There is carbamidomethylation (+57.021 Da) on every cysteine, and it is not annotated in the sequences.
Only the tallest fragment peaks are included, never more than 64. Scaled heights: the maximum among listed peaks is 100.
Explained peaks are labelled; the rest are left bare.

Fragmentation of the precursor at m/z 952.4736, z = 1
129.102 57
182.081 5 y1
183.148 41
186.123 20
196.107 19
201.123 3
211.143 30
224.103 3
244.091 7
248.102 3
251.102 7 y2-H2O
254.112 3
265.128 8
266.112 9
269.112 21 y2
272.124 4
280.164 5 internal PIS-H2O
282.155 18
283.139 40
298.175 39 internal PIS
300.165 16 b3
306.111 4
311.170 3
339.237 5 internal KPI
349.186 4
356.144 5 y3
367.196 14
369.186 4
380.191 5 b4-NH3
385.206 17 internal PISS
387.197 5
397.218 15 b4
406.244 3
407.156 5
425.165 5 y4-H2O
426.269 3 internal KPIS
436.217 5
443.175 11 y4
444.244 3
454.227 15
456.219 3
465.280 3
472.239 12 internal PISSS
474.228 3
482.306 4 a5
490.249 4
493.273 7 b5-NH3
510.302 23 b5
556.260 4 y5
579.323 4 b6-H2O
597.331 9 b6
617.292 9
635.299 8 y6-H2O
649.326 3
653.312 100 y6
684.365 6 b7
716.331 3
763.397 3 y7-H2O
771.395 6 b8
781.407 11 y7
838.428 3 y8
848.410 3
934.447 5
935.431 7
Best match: NGKPISSSY
Match confidence: 0.99
Chemical formula: C41H65N11O15; Calculated mass: 951.4662 Da; Precursor error: +0.2 ppm; Bonds covered: 8 of 8; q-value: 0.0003

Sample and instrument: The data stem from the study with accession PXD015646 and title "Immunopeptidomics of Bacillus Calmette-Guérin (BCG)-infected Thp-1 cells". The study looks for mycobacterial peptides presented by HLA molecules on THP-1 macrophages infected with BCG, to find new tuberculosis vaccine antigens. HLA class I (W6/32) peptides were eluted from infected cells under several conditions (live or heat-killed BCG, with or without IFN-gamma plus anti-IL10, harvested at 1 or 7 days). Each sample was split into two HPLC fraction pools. Enzyme: none (no digestion step). Instrument of acquisition: Orbitrap Fusion Lumos.